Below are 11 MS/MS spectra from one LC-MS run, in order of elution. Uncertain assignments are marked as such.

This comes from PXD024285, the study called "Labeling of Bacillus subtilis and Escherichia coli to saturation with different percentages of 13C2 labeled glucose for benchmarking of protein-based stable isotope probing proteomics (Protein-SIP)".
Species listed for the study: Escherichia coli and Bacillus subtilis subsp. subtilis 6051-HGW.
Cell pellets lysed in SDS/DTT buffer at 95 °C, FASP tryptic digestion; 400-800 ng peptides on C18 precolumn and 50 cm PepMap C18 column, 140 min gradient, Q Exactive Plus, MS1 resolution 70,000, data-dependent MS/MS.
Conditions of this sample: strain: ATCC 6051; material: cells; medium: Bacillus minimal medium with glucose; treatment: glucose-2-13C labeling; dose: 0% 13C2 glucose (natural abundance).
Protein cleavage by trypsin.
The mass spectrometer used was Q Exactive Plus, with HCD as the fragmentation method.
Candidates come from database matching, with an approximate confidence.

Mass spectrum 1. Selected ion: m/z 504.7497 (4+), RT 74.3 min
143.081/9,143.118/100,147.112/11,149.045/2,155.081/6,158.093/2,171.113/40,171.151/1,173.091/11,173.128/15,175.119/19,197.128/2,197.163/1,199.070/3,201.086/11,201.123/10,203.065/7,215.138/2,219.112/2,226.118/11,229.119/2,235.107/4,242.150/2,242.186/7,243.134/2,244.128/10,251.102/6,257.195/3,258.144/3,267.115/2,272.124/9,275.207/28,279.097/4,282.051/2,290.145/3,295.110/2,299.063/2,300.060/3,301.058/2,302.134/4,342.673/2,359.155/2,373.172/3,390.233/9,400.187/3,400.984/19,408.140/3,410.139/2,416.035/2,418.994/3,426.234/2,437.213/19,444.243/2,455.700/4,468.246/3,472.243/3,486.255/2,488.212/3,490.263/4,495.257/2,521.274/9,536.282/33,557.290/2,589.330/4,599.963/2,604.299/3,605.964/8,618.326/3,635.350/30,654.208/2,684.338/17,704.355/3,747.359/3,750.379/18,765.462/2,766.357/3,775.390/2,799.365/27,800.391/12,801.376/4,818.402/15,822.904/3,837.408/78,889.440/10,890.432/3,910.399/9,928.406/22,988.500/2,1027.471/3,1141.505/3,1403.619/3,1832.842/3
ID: VAAELKDFNVEDYMDKK with an M+1 precursor
Assignment confidence: 99%
Other candidates: none
Mods: none | Chemical formula: C89H139N21O30S | Cleavages seen: 13 of 16
Labelled peaks: 143.118 -> a2, 147.112 -> y1, 171.113 -> b2, 242.150 -> b3, 257.195 -> y2-H2O, 272.124 -> internal AAE, 275.207 -> y2, 342.673 -> y5++, 390.233 -> y3, 400.187 -> y6++, 408.140 -> internal EDY, 410.139 -> internal DYM, 455.700 -> y7-H2O++, 486.255 -> internal ELKD, 521.274 -> y4, 684.338 -> y5, 766.357 -> y12++, 799.365 -> y6, 822.904 -> y13++, 910.399 -> y7-H2O, 928.406 -> y7, 988.500 -> b9, 1027.471 -> y8, 1403.619 -> y11

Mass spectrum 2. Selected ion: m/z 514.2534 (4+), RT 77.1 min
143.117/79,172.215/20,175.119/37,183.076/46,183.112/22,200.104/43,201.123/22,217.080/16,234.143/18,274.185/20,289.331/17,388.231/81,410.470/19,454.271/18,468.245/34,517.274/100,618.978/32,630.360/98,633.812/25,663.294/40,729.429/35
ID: AQISEMKDGDVLVLENVR plus a calcium ion in place of two protons (+37.947 Da), site not determined
Assignment confidence: 40%
Other candidates: none
Labelled peaks: 175.119 -> y1, 183.076 -> b2-NH3, 183.112 -> internal IS-H2O, 200.104 -> b2, 201.123 -> internal IS, 274.185 -> y2, 388.231 -> y3, 517.274 -> y4, 618.978 -> y16+++, 630.360 -> y5, 633.812 -> y11++, 663.294 -> b12++, 729.429 -> y6

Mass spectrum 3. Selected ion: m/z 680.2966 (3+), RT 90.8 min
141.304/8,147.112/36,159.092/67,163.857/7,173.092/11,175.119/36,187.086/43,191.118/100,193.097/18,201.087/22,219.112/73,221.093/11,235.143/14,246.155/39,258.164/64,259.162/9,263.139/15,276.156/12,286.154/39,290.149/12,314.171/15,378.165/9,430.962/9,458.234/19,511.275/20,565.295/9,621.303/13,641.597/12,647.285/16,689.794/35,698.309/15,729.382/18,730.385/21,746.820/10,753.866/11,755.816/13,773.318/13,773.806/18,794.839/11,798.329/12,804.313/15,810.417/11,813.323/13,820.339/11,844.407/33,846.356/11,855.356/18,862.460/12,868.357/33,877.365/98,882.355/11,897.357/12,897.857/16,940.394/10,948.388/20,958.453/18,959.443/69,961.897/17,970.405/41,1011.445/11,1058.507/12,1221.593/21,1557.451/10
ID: VWNEDQGYETTLAAFEK plus a potassium ion in place of a proton (+37.956 Da), site not determined
Assignment confidence: 90%
Other candidates: none
Labelled peaks: 147.112 -> y1, 159.092 -> immonium W, 276.156 -> y2, 286.154 -> b2, 290.149 -> internal AAF, 565.295 -> y5, 689.794 -> y12-NH3++, 698.309 -> y12++, 746.820 -> y13-H2O++, 755.816 -> y13++, 820.339 -> y14++, 862.460 -> y8-H2O, 868.357 -> y15-H2O++, 877.365 -> y15++, 961.897 -> y16-NH3++, 970.405 -> y16++

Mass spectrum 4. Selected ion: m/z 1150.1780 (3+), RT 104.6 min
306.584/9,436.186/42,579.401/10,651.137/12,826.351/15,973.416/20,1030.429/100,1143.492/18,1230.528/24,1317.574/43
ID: FLAFC[Carbamidomethyl]SLATEGYGQNNTQQSSIGFNEFC[Carbamidomethyl]EK with an M+1 precursor
Assignment confidence: 40%
Other candidates: FLAFC[Carbamidomethyl]SLATEGYGQNN[Deamidated]TQQSSIGFNEFC[Carbamidomethyl]EK 10%; FLAFC[Carbamidomethyl]SLATEGYGQN[Deamidated]NTQQSSIGFNEFC[Carbamidomethyl]EK 5%
The extra dalton could be deamidation or an isotope peak.
Labelled peaks (best match): 436.186 -> y3, 826.351 -> y6, 973.416 -> y7, 1030.429 -> y8, 1143.492 -> y9, 1230.528 -> y10, 1317.574 -> y11

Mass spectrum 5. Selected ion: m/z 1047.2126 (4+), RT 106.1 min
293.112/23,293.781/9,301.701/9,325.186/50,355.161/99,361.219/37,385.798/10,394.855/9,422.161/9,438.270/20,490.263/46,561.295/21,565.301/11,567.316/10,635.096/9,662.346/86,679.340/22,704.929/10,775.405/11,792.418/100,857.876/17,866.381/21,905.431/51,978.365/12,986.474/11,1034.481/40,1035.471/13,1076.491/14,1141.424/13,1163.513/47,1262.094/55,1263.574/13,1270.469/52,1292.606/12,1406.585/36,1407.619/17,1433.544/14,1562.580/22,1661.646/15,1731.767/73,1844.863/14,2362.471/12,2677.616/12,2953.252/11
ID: AQEDEFEEYEYEVPQEPINLPDINEEENETAESVR with an M+2 precursor
Assignment confidence: 90%
Other candidates: none
Mods: none | Chemical formula: C179H263N43O73 | Cleavages seen: 16 of 34
Labelled peaks: 293.112 -> internal EY, 325.186 -> internal VPQ, 355.161 -> internal PQE, 361.219 -> y3, 438.270 -> internal PINL, 490.263 -> y4, 561.295 -> y5, 565.301 -> internal PQEPI, 662.346 -> y6, 679.340 -> internal PQEPIN, 857.876 -> y15-NH3++, 866.381 -> y15++, 905.431 -> y8, 978.365 -> b8, 1034.481 -> y9, 1076.491 -> y19-NH3++, 1141.424 -> b9, 1163.513 -> y10, 1262.094 -> y22++, 1270.469 -> b10, 1406.585 -> y12, 1433.544 -> b11, 1562.580 -> b12, 1661.646 -> b13, 1731.767 -> y15, 1844.863 -> y16

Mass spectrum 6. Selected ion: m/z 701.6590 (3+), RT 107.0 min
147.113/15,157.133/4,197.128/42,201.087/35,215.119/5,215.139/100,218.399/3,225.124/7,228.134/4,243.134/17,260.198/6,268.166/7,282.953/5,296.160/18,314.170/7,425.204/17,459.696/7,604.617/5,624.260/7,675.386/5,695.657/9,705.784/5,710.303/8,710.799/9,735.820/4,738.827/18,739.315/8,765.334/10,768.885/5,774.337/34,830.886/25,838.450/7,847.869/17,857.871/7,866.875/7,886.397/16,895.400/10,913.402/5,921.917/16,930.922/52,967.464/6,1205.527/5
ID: ELAEIAGVDAEEYGLNMLK plus a calcium ion in place of two protons (+37.947 Da), site not determined
Assignment confidence: 90%
Other candidates: none
Labelled peaks: 147.113 -> y1, 201.087 -> internal AE, 215.139 -> a2, 225.124 -> b2-H2O, 228.134 -> internal LN, 243.134 -> b2, 260.198 -> y2, 296.160 -> b3-H2O, 314.170 -> b3, 425.204 -> b4-H2O, 675.386 -> y6, 695.657 -> prec-H2O+++, 710.303 -> y12++, 710.799 -> y12++ 13C, 738.827 -> y13++, 765.334 -> y14-H2O++, 774.337 -> y14++, 830.886 -> y15++, 838.450 -> y7, 886.397 -> y16-H2O++, 895.400 -> y16++, 921.917 -> y17-H2O++, 930.922 -> y17++, 1205.527 -> y10

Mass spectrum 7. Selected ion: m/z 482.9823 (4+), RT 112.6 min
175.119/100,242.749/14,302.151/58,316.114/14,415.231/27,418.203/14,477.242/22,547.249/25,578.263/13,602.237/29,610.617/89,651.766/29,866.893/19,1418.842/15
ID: VPGFLLVVFQEDENER and a calcium ion in place of two protons (+37.947 Da), position not fixed by the fragments
Assignment confidence: 40%
Other candidates: none
Labelled peaks: 175.119 -> y1, 302.151 -> internal PGF, 415.231 -> internal PGFL, 418.203 -> y3, 547.249 -> y4, 602.237 -> y9++, 651.766 -> y10++, 866.893 -> y14++

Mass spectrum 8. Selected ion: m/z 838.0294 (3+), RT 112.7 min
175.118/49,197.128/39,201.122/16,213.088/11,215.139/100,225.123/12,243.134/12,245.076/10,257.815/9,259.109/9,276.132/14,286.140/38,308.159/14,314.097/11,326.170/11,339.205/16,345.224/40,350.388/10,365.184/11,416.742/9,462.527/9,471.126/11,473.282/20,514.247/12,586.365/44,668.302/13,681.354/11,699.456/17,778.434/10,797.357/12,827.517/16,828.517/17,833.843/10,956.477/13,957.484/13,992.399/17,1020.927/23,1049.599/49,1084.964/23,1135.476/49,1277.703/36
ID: ELTGAGFEELTTAEEVENFMEK plus a calcium ion in place of two protons (+37.947 Da), site not determined
Assignment confidence: 40%
Other candidates: none
Labelled peaks: 215.139 -> a2, 225.123 -> b2-H2O, 243.134 -> b2, 276.132 -> internal AGF, 326.170 -> b3-H2O, 668.302 -> y5, 797.357 -> y6, 992.399 -> y16++, 1020.927 -> y17++, 1084.964 -> y19++, 1135.476 -> y20++

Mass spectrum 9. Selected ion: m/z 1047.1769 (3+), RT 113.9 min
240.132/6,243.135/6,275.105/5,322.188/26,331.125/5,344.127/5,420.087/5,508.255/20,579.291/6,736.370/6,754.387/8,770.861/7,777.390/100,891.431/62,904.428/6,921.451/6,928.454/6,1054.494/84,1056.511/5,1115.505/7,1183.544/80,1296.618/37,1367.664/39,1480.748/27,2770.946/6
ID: EKYAYVMTELSNEVIALEYNPTAGEFR with an M+2 precursor
Assignment confidence: 90%
Other candidates: none
Mods: none | Chemical formula: C141H213N33O46S | Cleavages seen: 12 of 26
Labelled peaks: 240.132 -> b2-H2O, 243.135 -> internal EL, 322.188 -> y2, 331.125 -> internal SNE, 508.255 -> y4, 579.291 -> y5, 736.370 -> b6-H2O, 754.387 -> b6, 770.861 -> b13-H2O++, 777.390 -> y7, 891.431 -> y8, 921.451 -> b16++, 1054.494 -> y9, 1115.505 -> b9, 1183.544 -> y10, 1296.618 -> y11, 1367.664 -> y12, 1480.748 -> y13

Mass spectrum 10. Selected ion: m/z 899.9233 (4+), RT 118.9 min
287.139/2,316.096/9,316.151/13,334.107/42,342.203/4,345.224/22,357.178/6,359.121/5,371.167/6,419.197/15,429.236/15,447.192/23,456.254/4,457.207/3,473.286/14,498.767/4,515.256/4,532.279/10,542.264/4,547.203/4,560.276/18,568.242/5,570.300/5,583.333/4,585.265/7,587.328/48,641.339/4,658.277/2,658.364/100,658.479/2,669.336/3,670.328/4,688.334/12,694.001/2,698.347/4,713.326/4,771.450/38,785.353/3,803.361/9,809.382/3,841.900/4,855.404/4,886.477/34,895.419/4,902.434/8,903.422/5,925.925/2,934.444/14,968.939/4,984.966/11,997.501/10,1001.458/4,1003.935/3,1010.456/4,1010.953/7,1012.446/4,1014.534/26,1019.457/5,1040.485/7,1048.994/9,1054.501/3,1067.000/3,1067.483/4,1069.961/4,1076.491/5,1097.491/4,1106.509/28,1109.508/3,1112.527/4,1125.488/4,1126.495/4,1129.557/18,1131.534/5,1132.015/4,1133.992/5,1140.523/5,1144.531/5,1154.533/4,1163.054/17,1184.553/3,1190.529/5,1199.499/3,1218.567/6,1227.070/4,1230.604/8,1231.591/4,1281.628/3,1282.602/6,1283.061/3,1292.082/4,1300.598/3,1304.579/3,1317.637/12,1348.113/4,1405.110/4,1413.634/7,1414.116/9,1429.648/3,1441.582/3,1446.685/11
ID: MSDLLQDVNQQLDQTANTLESTDQDIANQIRG + a sodium ion in place of a proton (+21.982 Da) (site open)
Assignment confidence: 90%
Other candidates: none
Labelled peaks: 316.096 -> b3-H2O, 316.151 -> internal SDL, 334.107 -> b3, 342.203 -> internal DLL, 345.224 -> y3, 357.178 -> internal LQD, 359.121 -> internal DQD, 371.167 -> internal NQQ, 419.197 -> a4, 429.236 -> internal SDLL, 447.192 -> b4, 456.254 -> y4-NH3, 457.207 -> internal QDVN, 473.286 -> y4, 498.767 -> y9-H2O++, 532.279 -> a5, 542.264 -> b5-H2O, 560.276 -> b5, 570.300 -> y5-NH3, 587.328 -> y5, 641.339 -> y6-NH3, 658.364 -> y6, 670.328 -> b6-H2O, 688.334 -> b6, 771.450 -> y7, 785.353 -> b7-H2O, 803.361 -> b7, 841.900 -> y15++, 886.477 -> y8, 895.419 -> prec-H2O++++, 902.434 -> b8, 925.925 -> y17-NH3++, 934.444 -> y17++, 984.966 -> y18++, 997.501 -> y9-NH3, 1014.534 -> y9, 1040.485 -> y19-NH3++, 1048.994 -> y19++, 1097.491 -> y20-H2O++, 1106.509 -> y20++, 1112.527 -> y10-NH3, 1129.557 -> y10, 1144.531 -> b10, 1154.533 -> y21-NH3++, 1163.054 -> y21++, 1218.567 -> y22-NH3++, 1227.070 -> y22++, 1230.604 -> y11, 1282.602 -> y23-NH3++, 1317.637 -> y12

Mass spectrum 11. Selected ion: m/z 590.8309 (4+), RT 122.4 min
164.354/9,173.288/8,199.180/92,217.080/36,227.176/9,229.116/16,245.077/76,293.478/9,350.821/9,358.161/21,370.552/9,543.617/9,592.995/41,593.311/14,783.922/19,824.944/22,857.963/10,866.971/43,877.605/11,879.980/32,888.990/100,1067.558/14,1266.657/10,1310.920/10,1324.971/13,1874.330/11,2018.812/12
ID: no peptide assigned